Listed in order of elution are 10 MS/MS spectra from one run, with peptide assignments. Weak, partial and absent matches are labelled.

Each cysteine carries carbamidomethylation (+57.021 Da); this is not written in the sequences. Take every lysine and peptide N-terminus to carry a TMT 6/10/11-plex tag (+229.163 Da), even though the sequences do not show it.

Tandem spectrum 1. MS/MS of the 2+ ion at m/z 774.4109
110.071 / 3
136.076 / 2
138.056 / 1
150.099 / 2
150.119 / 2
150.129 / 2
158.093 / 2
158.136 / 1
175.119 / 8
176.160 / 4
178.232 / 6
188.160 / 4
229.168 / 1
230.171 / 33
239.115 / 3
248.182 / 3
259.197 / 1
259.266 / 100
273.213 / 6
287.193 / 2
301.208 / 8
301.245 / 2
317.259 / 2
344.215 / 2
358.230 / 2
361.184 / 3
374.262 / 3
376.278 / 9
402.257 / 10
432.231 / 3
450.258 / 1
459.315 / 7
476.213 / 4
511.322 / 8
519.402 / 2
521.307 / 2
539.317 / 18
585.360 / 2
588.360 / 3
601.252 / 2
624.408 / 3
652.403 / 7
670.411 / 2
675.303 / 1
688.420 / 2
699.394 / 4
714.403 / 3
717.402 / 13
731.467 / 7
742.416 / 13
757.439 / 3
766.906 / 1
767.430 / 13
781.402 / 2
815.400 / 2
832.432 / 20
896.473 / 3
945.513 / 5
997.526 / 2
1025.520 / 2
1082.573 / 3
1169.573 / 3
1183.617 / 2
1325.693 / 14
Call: ATHIN[Deamidated]EEM[Oxidation]K
Posterior probability: 99%
Runners-up: -
Annotated peaks:
376.28 y1 +K
781.40 y4 +EEM[Oxidation]
301.21 b1 +A
402.26 b2 +T
539.32 b3 +H
652.40 b4 +I
767.43 b5 +N[Deamidated]
896.47 b6 +E
1025.52 b7 +E
459.32 y2-CH4SO
588.36 y3-CH4SO
717.40 y4-CH4SO
832.43 y5-CH4SO
945.51 y6-CH4SO
1082.57 y7-CH4SO
1183.62 y8-CH4SO
521.31 b3-H2O
273.21 a1
374.26 a2
511.32 a3
624.41 a4
997.53 a7
742.42 p-CH4SO²⁺
110.07 immonium H
230.17 tag ion

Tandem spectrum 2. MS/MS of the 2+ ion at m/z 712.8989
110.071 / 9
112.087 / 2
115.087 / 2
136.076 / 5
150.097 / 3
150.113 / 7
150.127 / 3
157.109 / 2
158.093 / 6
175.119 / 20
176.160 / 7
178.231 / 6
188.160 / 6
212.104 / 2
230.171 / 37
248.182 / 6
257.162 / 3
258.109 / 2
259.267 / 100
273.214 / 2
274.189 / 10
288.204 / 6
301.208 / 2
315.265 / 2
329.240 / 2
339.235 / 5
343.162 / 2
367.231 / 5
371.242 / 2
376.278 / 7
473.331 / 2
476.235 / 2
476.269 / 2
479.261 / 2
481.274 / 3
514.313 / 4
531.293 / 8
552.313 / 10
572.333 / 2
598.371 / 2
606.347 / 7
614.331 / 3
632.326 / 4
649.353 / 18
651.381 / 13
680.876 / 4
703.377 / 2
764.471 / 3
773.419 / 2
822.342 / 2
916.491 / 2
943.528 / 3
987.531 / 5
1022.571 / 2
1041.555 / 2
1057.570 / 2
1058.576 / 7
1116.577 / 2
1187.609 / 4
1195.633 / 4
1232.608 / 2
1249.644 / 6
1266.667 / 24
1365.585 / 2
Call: HNAVIEGAEVR selected as M+1
Posterior probability: 99%
Runners-up: -
Annotated peaks:
175.12 y1 +R
274.19 y2 +V
531.29 y5 +GAE
773.42 y7 +IE
943.53 y9 +AV
1057.57 y10 +N
367.23 b1 +H
481.27 b2 +N
552.31 b3 +A
651.38 b4 +V
764.47 b5 +I
157.11 y1-H2O
158.09 y1-NH3
257.16 y2-NH3
339.24 a1
258.11 internal EGA
110.07 immonium H
112.09 immonium R-NH3
230.17 tag ion
1058.58 y10 13C

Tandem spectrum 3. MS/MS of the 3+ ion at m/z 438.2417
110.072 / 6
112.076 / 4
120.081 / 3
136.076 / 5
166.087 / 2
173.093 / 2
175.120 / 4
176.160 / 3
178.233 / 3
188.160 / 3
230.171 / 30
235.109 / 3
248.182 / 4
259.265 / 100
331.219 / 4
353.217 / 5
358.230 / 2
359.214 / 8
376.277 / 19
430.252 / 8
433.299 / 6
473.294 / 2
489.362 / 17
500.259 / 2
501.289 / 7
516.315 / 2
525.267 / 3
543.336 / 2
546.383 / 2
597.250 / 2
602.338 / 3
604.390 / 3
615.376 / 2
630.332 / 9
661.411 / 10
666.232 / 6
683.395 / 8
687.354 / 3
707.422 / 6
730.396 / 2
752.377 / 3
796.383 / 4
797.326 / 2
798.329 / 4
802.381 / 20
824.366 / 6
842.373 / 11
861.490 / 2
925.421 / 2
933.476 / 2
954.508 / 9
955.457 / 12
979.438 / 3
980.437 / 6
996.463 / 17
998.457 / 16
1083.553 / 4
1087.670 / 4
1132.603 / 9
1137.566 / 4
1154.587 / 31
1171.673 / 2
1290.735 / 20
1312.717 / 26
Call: EAAEGDLK plus a sodium ion in place of a proton (+21.982 Da), site not determined
Posterior probability: 90%
Runners-up: -
Annotated peaks:
376.28 y1 +K
489.36 y2 +L
683.40 y4 +GD[Cation:Na]
954.51 y7 +AAE
359.21 b1 +E
430.25 b2 +A
501.29 b3 +A
630.33 b4 +E
687.35 b5 +G
824.37 b6 +D[Cation:Na]
331.22 a1
473.29 a3
602.34 a4
1312.72 p
230.17 tag ion

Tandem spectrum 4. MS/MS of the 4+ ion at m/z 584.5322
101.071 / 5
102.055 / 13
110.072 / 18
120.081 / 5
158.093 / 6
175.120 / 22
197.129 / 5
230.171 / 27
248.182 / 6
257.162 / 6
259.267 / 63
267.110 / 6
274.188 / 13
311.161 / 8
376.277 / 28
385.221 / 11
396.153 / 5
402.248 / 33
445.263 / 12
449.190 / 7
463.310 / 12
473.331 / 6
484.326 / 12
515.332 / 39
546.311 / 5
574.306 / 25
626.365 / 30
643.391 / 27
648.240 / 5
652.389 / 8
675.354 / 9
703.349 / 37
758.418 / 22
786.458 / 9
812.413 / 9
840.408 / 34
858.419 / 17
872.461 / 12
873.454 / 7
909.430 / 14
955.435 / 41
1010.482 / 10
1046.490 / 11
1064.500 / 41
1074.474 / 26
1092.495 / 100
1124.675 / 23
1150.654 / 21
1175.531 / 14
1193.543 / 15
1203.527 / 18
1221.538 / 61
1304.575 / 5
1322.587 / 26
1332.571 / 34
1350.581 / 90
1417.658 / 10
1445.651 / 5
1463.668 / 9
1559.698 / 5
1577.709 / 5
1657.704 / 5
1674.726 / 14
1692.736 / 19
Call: SQEEHN[Deamidated]HEELNDQLQVR
Posterior probability: 99%
Runners-up: -
Annotated peaks:
175.12 y1 +R
274.19 y2 +V
402.25 y3 +Q
515.33 y4 +L
643.39 y5 +Q
758.42 y6 +D
872.46 y7 +N
445.26 b2 +SQ
574.31 b3 +E
703.35 b4 +E
840.41 b5 +H
955.44 b6 +N[Deamidated]
1092.50 b7 +H
1221.54 b8 +E
1350.58 b9 +E
1463.67 b10 +L
1577.71 b11 +N
1692.74 b12 +D
158.09 y1-NH3
257.16 y2-NH3
385.22 y3-NH3
626.37 y5-NH3
1074.47 b7-H2O
1203.53 b8-H2O
1332.57 b9-H2O
1445.65 b10-H2O
1559.70 b11-H2O
1674.73 b12-H2O
546.31 a3
675.35 a4
812.41 a5
1064.50 a7
1193.54 a8
1322.59 a9
267.11 internal EH
396.15 internal EEH
101.07 immonium Q
102.06 immonium E
110.07 immonium H
230.17 tag ion

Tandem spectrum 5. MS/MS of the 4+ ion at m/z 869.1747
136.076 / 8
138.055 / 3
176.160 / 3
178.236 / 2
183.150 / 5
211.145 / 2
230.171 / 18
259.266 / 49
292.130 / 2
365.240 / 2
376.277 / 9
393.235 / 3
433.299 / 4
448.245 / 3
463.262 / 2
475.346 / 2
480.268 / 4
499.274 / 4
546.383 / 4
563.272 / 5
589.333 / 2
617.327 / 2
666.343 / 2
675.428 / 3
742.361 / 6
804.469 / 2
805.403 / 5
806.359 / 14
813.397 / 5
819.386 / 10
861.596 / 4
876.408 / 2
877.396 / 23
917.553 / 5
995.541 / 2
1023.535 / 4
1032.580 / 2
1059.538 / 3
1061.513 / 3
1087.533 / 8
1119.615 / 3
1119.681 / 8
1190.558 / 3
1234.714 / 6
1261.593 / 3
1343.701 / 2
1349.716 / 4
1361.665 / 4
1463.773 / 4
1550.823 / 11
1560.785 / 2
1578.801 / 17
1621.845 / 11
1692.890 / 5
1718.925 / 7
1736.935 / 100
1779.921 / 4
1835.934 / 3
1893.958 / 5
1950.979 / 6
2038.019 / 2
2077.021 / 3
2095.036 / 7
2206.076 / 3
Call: AM[Oxidation]N[Deamidated]QDAPIYQGSGGGSAASNDDEEAKGK selected as M+1
Posterior probability: 90%
Runners-up: -
Annotated peaks:
376.28 y1 +K
433.30 y2 +G
861.60 y4 +AK
1119.68 y6 +EE
1234.71 y7 +D
1463.77 y9 +ND
1550.82 y10 +S
1621.85 y11 +A
1692.89 y12 +A
1779.92 y13 +S
1893.96 y15 +GG
1950.98 y16 +G
2038.02 y17 +S
2095.04 y18 +G
448.25 b2 +AM[Oxidation]
563.27 b3 +N[Deamidated]
806.36 b5 +QD
877.40 b6 +A
1087.53 b8 +PI
2077.02 y18-H2O
2206.08 y19-NH3
499.27 b3-CH4SO
742.36 b5-CH4SO
813.40 b6-CH4SO
1023.54 b8-CH4SO
1059.54 a8
136.08 immonium Y
230.17 tag ion

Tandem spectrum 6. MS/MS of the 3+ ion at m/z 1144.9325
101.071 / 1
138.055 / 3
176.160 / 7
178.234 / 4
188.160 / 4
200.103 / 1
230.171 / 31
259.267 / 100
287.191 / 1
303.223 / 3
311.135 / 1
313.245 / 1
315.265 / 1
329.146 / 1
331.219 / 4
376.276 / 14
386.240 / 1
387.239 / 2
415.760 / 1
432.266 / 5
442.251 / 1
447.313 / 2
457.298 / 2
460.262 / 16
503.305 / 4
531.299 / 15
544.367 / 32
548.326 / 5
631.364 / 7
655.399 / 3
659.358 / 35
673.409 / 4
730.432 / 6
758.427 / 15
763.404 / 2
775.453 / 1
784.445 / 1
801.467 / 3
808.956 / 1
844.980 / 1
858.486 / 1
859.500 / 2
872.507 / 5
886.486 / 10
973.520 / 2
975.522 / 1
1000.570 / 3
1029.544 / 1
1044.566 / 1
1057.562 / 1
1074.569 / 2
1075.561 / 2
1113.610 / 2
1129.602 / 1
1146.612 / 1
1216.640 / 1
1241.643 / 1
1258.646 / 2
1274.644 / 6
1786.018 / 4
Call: TEAQVQSTAEAGQDVAKEEQAQEPAK selected as M+2
Posterior probability: 85%
Runners-up: TEAQVQSTAEAGQ[Deamidated]DVAKEEQAQEPAK selected as M+1 (15%)
The extra dalton could be deamidation or an isotope peak.
Annotated peaks (top candidate):
376.28 y1 +K
447.31 y2 +A
544.37 y3 +P
673.41 y4 +E
801.47 y5 +Q
872.51 y6 +A
1000.57 y7 +Q
1129.60 y8 +E
1258.65 y9 +E
1786.02 y12 +VAK
331.22 b1 +T
460.26 b2 +E
531.30 b3 +A
659.36 b4 +Q
758.43 b5 +V
886.49 b6 +Q
973.52 b7 +S
1074.57 b8 +T
1274.64 b10 +AE
655.40 y4-H2O
784.45 y5-NH3
442.25 b2-H2O
303.22 a1
432.27 a2
503.31 a3
631.36 a4
730.43 a5
858.49 a6
200.10 internal AQ
311.14 internal EAQ-H2O
329.15 internal EAQ
101.07 immonium Q
230.17 tag ion

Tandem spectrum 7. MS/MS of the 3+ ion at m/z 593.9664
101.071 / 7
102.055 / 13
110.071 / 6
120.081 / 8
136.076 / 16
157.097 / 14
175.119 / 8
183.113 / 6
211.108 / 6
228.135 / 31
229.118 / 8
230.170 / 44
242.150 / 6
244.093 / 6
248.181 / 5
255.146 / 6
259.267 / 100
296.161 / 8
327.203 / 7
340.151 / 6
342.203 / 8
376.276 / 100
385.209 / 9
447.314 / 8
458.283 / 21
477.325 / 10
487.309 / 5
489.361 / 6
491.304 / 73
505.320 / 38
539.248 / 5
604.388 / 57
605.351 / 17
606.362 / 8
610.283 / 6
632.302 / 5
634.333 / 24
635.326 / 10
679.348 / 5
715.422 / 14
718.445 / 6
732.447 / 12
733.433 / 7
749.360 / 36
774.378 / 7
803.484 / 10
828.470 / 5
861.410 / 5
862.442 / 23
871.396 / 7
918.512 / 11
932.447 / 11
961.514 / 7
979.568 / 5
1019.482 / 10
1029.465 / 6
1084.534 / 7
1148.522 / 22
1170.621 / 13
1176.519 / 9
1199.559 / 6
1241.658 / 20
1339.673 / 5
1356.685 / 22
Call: IDFIENGEEQAER selected as M+1
Posterior probability: 55%
Runners-up: DINSDEVDSAEK (5%)
The fragments do not clearly separate these candidates.
Annotated peaks (top candidate):
175.12 y1 +R
632.30 y5
458.28 b2 +ID
605.35 b3 +F
961.51 b6 +IEN
101.07 immonium Q
102.06 immonium E
120.08 immonium F
230.17 tag ion

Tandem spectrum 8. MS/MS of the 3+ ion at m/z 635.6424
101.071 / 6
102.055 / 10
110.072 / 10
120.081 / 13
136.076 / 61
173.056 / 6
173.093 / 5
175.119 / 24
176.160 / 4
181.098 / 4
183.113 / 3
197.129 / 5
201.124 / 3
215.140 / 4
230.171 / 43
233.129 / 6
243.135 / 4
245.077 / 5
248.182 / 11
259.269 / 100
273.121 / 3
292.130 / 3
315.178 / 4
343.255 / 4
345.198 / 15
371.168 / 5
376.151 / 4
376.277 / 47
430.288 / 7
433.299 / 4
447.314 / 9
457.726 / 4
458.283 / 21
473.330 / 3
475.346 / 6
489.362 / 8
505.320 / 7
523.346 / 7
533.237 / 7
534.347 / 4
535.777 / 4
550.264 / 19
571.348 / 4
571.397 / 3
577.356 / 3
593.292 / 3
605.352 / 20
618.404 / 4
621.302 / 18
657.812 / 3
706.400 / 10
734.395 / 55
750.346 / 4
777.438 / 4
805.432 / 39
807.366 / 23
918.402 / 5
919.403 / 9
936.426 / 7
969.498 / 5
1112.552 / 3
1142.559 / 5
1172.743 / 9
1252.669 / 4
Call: DIFEAYQGEAPYDR selected as M+2
Posterior probability: 99%
Runners-up: -
Annotated peaks:
175.12 y1 +R
550.26 y4 +PYD
621.30 y5 +A
750.35 y6 +E
807.37 y7 +G
345.20 b1 +D
458.28 b2 +I
605.35 b3 +F
734.40 b4 +E
805.43 b5 +A
273.12 y2-NH3
533.24 y4-NH3
918.40 y8-NH3
430.29 a2
577.36 a3
706.40 a4
777.44 a5
292.13 internal YQ
376.15 internal PYD
101.07 immonium Q
102.06 immonium E
120.08 immonium F
136.08 immonium Y
230.17 tag ion
919.40 y8-NH3 13C

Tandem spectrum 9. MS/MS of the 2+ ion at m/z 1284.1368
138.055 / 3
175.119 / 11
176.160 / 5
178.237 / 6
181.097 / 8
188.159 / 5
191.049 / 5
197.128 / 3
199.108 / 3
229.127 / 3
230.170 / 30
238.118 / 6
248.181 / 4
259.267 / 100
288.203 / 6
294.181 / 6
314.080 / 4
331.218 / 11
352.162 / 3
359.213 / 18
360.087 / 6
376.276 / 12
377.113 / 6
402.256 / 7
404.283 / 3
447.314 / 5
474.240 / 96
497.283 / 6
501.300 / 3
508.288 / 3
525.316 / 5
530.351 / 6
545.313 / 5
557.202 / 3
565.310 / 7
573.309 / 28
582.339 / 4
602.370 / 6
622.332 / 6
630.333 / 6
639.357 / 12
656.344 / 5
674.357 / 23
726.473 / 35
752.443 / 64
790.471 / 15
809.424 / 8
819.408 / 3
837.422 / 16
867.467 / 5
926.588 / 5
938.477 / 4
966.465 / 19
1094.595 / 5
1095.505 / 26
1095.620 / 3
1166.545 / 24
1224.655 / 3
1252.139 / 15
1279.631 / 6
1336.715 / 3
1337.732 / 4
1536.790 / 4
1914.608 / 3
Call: EDVTYEEAIENIDIGGPGM[Oxidation]LR selected as M+1
Posterior probability: 85%
Runners-up: EDVTYEEAIENIDIGGP[Oxidation]GMLR selected as M+1 (15%)
Too few site-determining ions to place the modification firmly.
Annotated peaks (top candidate):
175.12 y1 +R
288.20 y2 +L
359.21 b1 +E
474.24 b2 +D
573.31 b3 +V
674.36 b4 +T
837.42 b5 +Y
966.47 b6 +E
1095.51 b7 +E
1166.55 b8 +A
1279.63 b9 +I
525.32 y5-CH4SO
582.34 y6-CH4SO
639.36 y7-CH4SO
752.44 y8-CH4SO
867.47 y9-CH4SO
1094.60 y11-CH4SO
656.34 b4-H2O
819.41 b5-H2O
331.22 a1
545.31 a3
809.42 a5
230.17 tag ion

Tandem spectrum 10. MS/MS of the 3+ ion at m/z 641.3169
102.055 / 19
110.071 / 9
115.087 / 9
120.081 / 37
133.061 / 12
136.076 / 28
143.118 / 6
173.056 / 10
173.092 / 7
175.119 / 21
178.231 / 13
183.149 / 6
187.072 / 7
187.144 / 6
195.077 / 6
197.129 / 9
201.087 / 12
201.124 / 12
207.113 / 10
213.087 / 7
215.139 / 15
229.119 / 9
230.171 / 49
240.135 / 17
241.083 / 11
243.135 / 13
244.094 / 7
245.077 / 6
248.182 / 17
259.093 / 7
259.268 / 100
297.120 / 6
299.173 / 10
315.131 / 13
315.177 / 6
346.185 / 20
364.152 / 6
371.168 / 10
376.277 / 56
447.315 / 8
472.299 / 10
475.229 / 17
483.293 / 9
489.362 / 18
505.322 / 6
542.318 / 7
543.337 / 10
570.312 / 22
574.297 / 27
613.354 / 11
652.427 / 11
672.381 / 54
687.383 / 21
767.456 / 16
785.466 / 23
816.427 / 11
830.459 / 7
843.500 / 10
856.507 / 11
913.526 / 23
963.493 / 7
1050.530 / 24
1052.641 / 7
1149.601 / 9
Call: ELAEIAGVDAEEYGLN
Posterior probability: 70%
Runners-up: -
Annotated peaks:
133.06 y1 +N
472.30 b2 +EL
543.34 b3 +A
672.38 b4 +E
785.47 b5 +I
856.51 b6 +A
913.53 b7 +G
229.12 y2-NH3
767.46 b5-H2O
102.06 immonium E
136.08 immonium Y
230.17 tag ion

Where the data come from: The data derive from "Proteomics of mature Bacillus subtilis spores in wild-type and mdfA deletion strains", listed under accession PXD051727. The sample was prepared from Bacillus subtilis PY79. The sample: strain: PY79; material: mature spores; extract: high pH reversed-phase peptide fraction; fraction: 1. Proteins were proteolysed with trypsin. Measurements were performed with Orbitrap Fusion as the instrument.